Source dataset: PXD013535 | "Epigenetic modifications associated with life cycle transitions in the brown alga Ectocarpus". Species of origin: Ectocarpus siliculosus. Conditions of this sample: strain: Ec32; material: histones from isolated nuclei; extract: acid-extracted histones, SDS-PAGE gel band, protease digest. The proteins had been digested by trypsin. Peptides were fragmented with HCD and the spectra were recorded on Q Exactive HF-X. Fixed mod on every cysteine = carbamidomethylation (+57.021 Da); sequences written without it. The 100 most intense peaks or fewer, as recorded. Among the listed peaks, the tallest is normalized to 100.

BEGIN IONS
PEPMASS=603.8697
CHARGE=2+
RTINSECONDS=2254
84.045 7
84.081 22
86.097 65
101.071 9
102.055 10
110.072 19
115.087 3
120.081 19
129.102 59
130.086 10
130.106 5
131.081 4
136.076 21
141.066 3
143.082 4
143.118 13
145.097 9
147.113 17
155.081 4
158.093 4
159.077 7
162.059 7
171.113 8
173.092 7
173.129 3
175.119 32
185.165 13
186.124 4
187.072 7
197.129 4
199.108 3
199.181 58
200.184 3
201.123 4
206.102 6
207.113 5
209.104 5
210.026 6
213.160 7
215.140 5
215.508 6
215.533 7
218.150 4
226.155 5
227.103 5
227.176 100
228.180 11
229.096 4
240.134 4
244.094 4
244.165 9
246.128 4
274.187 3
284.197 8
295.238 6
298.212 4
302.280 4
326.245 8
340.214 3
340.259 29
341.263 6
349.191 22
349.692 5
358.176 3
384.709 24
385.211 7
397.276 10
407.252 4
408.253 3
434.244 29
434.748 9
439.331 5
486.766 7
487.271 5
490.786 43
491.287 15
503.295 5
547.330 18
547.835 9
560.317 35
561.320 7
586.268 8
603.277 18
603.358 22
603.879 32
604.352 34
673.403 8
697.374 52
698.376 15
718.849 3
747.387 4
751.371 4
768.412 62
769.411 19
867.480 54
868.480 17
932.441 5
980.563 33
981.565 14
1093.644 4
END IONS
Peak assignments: 175.12 y1 +R | 503.30 y4 +NTI | 560.32 y5 +G | 697.37 y6 +H | 349.19 y6 2+ | 768.41 y7 +A | 384.71 y7 2+ | 867.48 y8 +V | 434.24 y8 2+ | 980.56 y9 +I | 490.79 y9 2+ | 1093.64 y10 +L | 547.33 y10 2+ | 227.18 b2 +IL | 340.26 b3 +I | 439.33 b4 +V | 158.09 y1-NH3 | 199.18 a2 | 143.12 int(VA-CO) | 171.11 int(VA) | 185.17 int(IV-CO) | 197.13 int(TI-H2O) | 209.10 int(AH) | 213.16 int(IV) | 215.14 int(TI) | 284.20 int(IVA) | 326.25 int(LIV) | 86.10 imm(L/I) | 110.07 imm(H) | 200.18 a2 M+1 | 228.18 b2 M+1 | 341.26 b3 M+1 | 349.69 y6 2+ M+1 | 385.21 y7 2+ M+1 | 434.75 y8 2+ M+1 | 491.29 y9 2+ M+1 | 547.84 y10 2+ M+1 | 561.32 y5 M+1 | 698.38 y6 M+1 | 769.41 y7 M+1 | 868.48 y8 M+1 | 981.57 y9 M+1
Peptide matches:
1) ILIVAHGNTIR | 0.99
Chemical formula: C54H95N17O14
Error: +0.3 ppm
Cleavages seen: 8 of 10
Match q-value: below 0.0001
From protein: Phosphoglycerate mutase (Esi_0006_0075, D8LQF3)
Precursor neutral mass: 1205.725 Da